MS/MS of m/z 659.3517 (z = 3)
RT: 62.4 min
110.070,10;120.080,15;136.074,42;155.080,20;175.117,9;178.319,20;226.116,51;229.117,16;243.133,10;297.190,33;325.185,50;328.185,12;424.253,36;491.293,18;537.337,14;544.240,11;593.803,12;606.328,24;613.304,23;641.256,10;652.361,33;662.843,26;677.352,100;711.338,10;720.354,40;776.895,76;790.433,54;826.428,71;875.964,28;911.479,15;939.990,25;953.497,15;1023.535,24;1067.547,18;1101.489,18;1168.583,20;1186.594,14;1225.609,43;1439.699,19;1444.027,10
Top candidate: PGAVVIDVGTNYIADSTRK 99%
Elemental formula: C86H142N24O29
Mass error: -2.1 ppm
Explained intensity: 85%
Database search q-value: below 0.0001
Observed mass: 1975.033 Da
Fragment annotation: 491.293 y4, 677.352 y6 +AD, 790.433 y7 +I, 953.497 y8 +Y, 1067.547 y9 +N, 1168.583 y10 +T, 1225.609 y11 +G, 613.304 y11 2+, 662.843 y12 2+ +V, 1439.699 y13 +D, 720.354 y13 2+, 776.895 y14 2+ +I, 826.428 y15 2+ +V, 875.964 y16 2+ +V, 911.479 y17 2+ +A, 939.990 y18 2+ +G, 155.080 b2 +PG, 226.116 b3 +A, 325.185 b4 +V, 424.253 b5 +V, 537.337 b6 +I, 652.361 b7 +D, 1023.535 b11, 1186.594 b12 +Y, 297.190 a4, 229.117 internal ID, 328.185 internal VID, 136.074 Imm-Y

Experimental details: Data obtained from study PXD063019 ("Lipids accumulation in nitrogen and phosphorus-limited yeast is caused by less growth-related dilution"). Species in the dataset: Yarrowia lipolytica and Rhodotorula toruloides. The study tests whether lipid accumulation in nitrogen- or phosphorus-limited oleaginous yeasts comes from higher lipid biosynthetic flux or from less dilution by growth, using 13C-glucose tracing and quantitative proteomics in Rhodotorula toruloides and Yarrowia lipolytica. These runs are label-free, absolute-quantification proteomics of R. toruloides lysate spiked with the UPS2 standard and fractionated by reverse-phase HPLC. Conditions of this sample: strain: IFO0880; material: cells; method: label-free data-dependent acquisition, Orbitrap Fusion Lumos. The digesting enzyme was trypsin. MS2 fragmentation method: HCD.